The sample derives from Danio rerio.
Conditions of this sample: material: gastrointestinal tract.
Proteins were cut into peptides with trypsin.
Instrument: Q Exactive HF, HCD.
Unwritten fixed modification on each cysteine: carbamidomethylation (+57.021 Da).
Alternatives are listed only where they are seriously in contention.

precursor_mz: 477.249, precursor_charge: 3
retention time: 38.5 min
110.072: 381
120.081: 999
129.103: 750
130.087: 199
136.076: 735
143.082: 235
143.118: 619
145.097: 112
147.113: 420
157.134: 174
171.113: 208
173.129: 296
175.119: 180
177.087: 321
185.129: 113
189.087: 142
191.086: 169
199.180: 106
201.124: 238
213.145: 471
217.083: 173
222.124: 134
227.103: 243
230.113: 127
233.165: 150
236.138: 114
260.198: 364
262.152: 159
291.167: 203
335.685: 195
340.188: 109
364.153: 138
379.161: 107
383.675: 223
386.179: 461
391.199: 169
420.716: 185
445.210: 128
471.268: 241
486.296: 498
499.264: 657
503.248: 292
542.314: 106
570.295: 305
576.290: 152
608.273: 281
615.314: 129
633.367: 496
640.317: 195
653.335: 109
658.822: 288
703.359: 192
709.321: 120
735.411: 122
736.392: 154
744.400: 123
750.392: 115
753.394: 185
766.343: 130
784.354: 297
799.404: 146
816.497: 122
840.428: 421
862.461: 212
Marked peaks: y1 147.113, y3 291.167, y5 503.248, y7 703.359, y8 840.428, y8(2+) 420.716, y11(2+) 615.314, b2 201.124, b10(2+) 570.295, y1-18 129.103, y1-17 130.087, a2 173.129, internal SEF 364.153, imm H 110.072, imm F 120.081
Proposed peptide: ISEFIHSLPDSGK
Probability correct: 99%
Formula: C64H100N16O21 | Intensity explained: 32% | Backbone bonds with an ion: 6 of 12 | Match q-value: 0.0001 | Order not shown by the fragments: I1-S2, E3-I5, S7-L8, P9-D10, S11-G12